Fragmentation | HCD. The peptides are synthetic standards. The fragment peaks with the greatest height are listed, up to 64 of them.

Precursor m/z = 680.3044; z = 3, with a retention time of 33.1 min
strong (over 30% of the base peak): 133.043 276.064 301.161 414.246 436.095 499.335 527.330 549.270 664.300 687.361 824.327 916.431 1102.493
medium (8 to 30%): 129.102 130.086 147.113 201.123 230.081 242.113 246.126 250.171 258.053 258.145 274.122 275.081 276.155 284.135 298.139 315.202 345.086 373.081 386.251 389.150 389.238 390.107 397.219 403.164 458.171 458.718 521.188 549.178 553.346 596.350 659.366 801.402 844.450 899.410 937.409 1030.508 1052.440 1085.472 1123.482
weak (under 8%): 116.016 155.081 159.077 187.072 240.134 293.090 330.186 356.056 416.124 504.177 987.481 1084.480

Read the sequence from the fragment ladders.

Charge 3+ and m/z 680.3044 put the neutral mass of the precursor at 2037.891 Da.

We read the y series from the C-terminus, starting from water plus a proton (19.018):
y1 147.113: +128.095 = K
y2 276.155: +129.042 = E
y3 389.238: +113.083 = L/I
y4 549.270: +160.032 = C(+57.02)
y5 664.300: +115.030 = D
y6 824.327: +160.027 = C(+57.02)
y7 937.409: +113.082 = L/I
y8 1052.440: +115.031 = D
y9 1123.482: +71.042 = A
MH+ exceeds the last y ion by 915.42, corresponding to residues not identified by this step

Reading the b ions from the N-terminus, with a proton (1.007) as the start:
b? 301.161: +300.154 = residues not identified by this step
b? 414.246: +113.085 = L/I
b? 527.330: +113.084 = L/I
b? 687.361: +160.031 = C(+57.02)
b? 801.402: +114.041 = N
b? 916.431: +115.029 = D
b? 1102.493: +186.062 = a gap (could be W, or A + D, or E + G, in either order)

Sequence with mass gaps: [300.154 Da]LLC(cam)NDADLC(cam)DC(cam)LEK. L = Leu or Ile.

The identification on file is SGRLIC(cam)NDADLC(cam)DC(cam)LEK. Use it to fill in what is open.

Gap 300.154 -> SGR (300.155)
Whole peptide: calculated 2037.892 Da, measured 2037.891.

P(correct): 99%
Explained peaks: 147.113 -> y1; 276.155 -> y2; 389.238 -> y3; 549.270 -> y4; 664.300 -> y5; 824.327 -> y6; 937.409 -> y7; 1052.440 -> y8; 1123.482 -> y9; 301.161 -> b3; 414.246 -> b4; 527.330 -> b5; 687.361 -> b6; 801.402 -> b7; 916.431 -> b8; 458.718 -> b8^2+; 1102.493 -> b10; 129.102 -> y1-H2O; 130.086 -> y1-NH3; 258.145 -> y2-H2O; 284.135 -> b3-NH3; 397.219 -> b4-NH3; 899.410 -> b8-NH3; 1084.480 -> b10-H2O; 1085.472 -> b10-NH3; 386.251 -> a4; 499.335 -> a5; 659.366 -> a6; 159.077 -> int. DA-CO; 187.072 -> int. DA; 246.126 -> int. IC(cam)-CO; 274.122 -> int. IC(cam); 275.081 -> int. C(cam)N; 276.064 -> int. C(cam)D; 389.150 -> int. DLC(cam); 390.107 -> int. C(cam)ND; 403.164 -> int. C(cam)LE; 436.095 -> int. C(cam)DC(cam); 504.177 -> int. DLC(cam)D; 549.178 -> int. LC(cam)DC(cam); 133.043 -> C(cam) immonium